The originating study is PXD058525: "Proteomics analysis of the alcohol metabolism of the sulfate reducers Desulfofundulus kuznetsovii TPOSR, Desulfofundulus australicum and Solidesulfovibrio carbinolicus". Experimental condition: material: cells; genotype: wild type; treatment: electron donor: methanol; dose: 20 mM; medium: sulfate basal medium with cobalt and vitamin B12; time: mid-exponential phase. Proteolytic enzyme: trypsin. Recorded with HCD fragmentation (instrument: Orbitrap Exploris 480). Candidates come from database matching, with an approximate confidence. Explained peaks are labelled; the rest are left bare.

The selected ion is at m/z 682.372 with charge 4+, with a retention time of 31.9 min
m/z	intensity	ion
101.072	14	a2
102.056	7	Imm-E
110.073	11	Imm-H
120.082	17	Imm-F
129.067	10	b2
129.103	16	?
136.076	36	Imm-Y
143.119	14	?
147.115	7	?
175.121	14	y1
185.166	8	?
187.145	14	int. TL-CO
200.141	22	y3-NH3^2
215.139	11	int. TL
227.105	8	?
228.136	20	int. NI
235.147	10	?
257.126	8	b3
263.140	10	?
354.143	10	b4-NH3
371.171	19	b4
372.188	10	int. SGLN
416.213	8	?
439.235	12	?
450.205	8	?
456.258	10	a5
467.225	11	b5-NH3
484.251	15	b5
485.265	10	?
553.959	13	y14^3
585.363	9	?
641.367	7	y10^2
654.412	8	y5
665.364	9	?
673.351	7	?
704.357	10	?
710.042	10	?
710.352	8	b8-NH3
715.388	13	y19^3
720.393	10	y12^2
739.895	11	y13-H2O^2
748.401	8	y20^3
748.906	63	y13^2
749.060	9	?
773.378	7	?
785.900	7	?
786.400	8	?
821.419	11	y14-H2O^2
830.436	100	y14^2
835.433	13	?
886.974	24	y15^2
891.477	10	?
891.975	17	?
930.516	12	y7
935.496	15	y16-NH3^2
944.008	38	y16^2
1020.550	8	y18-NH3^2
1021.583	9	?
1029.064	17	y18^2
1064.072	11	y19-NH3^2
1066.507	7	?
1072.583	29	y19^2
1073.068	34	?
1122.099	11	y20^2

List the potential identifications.
AGQNIVSGLNLYGGTHTLFEHTLKR
Probability: 99%

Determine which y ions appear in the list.
y1, y5, y7, y10, y12, y13, y14, y15, y16, y18, y19 and y20.

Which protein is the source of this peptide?
O-acetylhomoserine aminocarboxypropyltransferase (C3Y92_16640, A0A4V0YR70, Solidesulfovibrio carbinolicus), residues 101 to 125.